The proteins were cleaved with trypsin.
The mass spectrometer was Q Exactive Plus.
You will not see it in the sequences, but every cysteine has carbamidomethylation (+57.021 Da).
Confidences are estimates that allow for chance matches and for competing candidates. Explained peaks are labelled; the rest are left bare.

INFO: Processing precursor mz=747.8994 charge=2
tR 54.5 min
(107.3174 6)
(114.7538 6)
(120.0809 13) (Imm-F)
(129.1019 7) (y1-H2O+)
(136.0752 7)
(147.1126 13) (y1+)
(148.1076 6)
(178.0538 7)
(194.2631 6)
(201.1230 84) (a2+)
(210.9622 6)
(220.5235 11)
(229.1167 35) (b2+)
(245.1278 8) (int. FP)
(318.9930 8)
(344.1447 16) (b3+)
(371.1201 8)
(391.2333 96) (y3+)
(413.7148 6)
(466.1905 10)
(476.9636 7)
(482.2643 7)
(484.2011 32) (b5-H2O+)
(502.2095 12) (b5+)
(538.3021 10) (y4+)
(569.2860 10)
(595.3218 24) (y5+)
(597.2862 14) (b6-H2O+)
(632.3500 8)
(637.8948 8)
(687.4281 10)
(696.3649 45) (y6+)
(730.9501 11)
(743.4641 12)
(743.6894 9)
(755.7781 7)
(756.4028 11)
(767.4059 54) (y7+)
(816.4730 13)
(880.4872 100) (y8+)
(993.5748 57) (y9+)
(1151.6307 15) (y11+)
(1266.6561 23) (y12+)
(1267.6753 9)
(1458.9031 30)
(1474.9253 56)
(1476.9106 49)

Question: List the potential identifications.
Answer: DLDGTILATGFPFK
ID confidence: 0.99

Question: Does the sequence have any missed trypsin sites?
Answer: None present.

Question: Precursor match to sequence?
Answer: Error +5.1 ppm vs. calculated m/z 747.8956.

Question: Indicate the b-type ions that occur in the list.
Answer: b2, b3 and b5.